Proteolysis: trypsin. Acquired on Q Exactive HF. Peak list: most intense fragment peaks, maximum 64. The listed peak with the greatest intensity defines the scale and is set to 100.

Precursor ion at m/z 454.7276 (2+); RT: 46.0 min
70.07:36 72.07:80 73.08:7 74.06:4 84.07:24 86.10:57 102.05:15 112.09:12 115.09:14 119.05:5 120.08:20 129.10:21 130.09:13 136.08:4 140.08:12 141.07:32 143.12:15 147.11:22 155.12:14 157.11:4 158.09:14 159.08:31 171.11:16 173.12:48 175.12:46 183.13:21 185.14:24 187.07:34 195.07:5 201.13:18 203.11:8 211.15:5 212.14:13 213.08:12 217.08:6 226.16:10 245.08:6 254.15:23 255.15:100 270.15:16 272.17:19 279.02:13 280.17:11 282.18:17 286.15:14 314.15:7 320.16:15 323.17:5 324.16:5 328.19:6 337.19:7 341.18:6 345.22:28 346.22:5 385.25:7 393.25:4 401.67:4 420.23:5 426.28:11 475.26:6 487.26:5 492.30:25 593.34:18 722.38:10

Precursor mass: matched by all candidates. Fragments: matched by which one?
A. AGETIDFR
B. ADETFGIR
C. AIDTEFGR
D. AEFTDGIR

B: ADETFGIR.

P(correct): 99%
Assigned peaks:
* 74.06 = imm. T
* 86.10 = imm. L/I
* 102.05 = imm. E
* 112.09 = imm. R-NH3
* 120.08 = imm. F
* 157.11 = y1-H2O
* 158.09 = y1-NH3
* 175.12 = y1
* 187.07 = b2
* 328.19 = y3-NH3
* 345.22 = y3
* 475.26 = y4-NH3
* 492.30 = y4
* 593.34 = y5
* 722.38 = y6